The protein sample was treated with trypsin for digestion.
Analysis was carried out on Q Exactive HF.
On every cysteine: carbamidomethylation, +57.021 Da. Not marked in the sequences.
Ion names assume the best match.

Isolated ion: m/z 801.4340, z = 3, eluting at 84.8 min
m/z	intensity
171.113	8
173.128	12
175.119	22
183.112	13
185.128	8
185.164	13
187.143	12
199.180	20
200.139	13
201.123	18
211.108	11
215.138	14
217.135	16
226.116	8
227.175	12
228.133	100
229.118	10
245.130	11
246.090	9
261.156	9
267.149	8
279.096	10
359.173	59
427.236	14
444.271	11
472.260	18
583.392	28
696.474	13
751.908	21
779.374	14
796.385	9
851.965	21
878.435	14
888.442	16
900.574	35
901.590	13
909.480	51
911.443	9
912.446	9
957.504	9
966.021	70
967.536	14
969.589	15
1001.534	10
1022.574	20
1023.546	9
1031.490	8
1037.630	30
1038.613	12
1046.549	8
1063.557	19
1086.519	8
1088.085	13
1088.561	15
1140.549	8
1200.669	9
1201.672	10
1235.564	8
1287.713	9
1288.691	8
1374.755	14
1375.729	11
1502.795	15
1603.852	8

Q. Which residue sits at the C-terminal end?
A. Arginine, written R.

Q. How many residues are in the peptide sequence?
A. A total of 22 residues.

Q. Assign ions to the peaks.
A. 175.119: y1 +R, 583.392: y5, 696.474: y6 +L, 900.574: y8 +GF, 1037.630: y9 +H, 1287.713: y11 +SY, 1374.755: y12 +S, 1502.795: y14 +GA, 751.908: y14(2+), 1603.852: y15 +T, 851.965: y16(2+) +V, 909.480: y17(2+) +D, 966.021: y18(2+) +I, 1022.574: y19(2+) +I, 1088.085: y20(2+) +M, 228.133: b2 +LN, 359.173: b3 +M, 472.260: b4 +I, 957.504: b9, 211.108: b2-NH3, 200.139: a2, 173.128: internal VT-CO, 183.112: internal VT-H2O, 199.180: internal II-CO, 201.123: internal VT, 217.135: internal MI-CO, 227.175: internal II, 229.118: internal ID, 245.130: internal MI, 246.090: internal NM

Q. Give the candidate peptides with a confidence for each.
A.
1) LNMIIDVTGASSYHGFLPVLVR	secure, 99%

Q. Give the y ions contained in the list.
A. y1, y5, y6, y8, y9, y11, y12, y14, y15, y16, y17, y18, y19 and y20.